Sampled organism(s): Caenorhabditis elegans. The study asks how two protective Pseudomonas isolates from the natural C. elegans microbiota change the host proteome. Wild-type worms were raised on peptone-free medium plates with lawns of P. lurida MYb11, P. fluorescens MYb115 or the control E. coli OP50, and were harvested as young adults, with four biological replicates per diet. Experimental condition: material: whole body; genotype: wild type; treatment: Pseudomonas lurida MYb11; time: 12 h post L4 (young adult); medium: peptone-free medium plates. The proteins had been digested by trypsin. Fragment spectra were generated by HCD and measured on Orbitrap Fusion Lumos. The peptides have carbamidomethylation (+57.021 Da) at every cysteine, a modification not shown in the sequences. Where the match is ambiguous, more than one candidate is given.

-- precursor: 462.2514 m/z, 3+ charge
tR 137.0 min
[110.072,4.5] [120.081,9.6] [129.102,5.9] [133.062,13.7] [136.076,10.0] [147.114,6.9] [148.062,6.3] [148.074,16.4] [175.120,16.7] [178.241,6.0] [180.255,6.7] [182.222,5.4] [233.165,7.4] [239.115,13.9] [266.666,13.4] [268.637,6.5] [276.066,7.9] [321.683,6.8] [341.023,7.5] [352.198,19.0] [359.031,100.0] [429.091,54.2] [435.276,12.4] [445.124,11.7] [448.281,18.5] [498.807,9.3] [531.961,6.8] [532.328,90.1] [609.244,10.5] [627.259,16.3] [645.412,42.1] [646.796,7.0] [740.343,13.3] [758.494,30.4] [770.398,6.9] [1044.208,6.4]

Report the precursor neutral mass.
Result 1383.732 Da; calc: (m/z − 1.00728) × 3.

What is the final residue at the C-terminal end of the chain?
It is arginine (R).

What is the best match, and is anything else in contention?
1) DCLTHILPFIR 99%

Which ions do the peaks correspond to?
* 110.072 = imm H
* 120.081 = imm F
* 175.120 = y1+
* 239.115 = internal-TH
* 266.666 = y4++
* 276.066 = b2+
* 352.198 = internal-LTH
* 435.276 = y3+
* 448.281 = y7++
* 498.807 = y8++
* 532.328 = y4+
* 609.244 = b5-H2O+
* 627.259 = b5+
* 645.412 = y5+
* 740.343 = b6+
* 758.494 = y6+

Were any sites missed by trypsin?
Count: 0.

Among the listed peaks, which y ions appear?
y1, y3, y4, y5, y6, y7 and y8.